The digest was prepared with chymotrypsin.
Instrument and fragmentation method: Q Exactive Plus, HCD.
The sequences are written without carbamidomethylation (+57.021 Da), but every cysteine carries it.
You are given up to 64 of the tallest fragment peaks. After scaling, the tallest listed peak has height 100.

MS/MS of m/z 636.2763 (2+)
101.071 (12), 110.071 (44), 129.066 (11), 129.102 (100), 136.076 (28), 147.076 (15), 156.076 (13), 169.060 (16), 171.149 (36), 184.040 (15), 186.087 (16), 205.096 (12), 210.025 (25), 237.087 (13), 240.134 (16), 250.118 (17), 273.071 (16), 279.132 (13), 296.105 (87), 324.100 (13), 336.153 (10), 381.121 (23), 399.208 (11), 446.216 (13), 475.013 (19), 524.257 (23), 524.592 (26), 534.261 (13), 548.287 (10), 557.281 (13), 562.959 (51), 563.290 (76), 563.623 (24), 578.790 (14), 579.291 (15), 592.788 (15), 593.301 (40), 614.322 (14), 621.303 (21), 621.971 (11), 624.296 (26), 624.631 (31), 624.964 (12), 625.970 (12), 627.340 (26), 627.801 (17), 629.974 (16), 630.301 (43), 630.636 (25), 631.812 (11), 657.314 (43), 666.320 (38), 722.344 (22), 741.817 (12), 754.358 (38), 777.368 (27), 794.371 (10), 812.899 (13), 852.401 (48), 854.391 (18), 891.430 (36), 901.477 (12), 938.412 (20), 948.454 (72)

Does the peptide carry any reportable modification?
No modifications to list.

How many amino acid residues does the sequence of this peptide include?
Peptide length = 11 residues.

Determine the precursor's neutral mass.
1270.538 Da, which is the difference m/z − 1.00728 multiplied by 2.

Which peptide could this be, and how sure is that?
1) CYGPQGSRSPY: high, 99%

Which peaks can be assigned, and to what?
imm(Q) (101.071); imm(Y) (136.076); y2 (279.132); a2 (296.105); b2 (324.100); b3 (381.121); y8^2 (446.216); y6 (666.320); y7 (794.371); y8 (891.430); y9 (948.454)

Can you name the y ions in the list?
y2, y6, y7, y8 and y9.

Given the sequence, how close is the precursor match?
The mass error is -1.6 ppm, as the calculated m/z is 636.2773.

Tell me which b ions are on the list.
b2 and b3.